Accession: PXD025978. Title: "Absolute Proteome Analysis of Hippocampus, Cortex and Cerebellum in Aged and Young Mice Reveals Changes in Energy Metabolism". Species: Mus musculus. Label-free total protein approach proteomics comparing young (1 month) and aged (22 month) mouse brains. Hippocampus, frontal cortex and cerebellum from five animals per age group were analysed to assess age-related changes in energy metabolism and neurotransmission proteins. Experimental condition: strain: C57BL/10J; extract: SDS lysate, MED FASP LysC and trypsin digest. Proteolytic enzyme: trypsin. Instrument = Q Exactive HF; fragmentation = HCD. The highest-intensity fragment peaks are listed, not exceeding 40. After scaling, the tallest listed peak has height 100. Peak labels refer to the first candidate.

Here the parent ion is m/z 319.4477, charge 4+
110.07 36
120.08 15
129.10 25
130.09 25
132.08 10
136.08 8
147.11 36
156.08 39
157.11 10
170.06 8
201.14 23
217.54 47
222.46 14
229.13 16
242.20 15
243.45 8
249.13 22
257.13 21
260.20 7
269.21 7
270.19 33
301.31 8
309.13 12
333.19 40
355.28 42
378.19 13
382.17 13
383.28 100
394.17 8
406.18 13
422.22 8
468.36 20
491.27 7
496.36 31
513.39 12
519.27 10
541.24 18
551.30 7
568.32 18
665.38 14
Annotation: 147.11 is y1 +K, 260.20 is y2 +L, 568.32 is y5 +GNH, 665.38 is y6 +P, 333.19 is y6^2+, 222.46 is y6^3+, 270.19 is b2 +RI, 383.28 is b3 +L, 496.36 is b4 +I, 129.10 is y1-18, 130.09 is y1-17, 551.30 is y5-17, 242.20 is a2, 355.28 is a3, 468.36 is a4, 309.13 is internal-GNH, 406.18 is internal-PGNH, 422.22 is internal-GNHL, 519.27 is internal-PGNHL, 110.07 is imm H
Candidate sequences:
1. RILINPGNHLK [99%]
Elemental formula: C57H99N19O14
Precursor error: -0.2 ppm
Bonds covered: 7 of 10
Protein match: Calcium-activated potassium channel subunit alpha-1 (Kcnma1, Q08460)
Position in protein: 647-657
Protein's organism: Mus musculus
Measured neutral mass: 1273.762 Da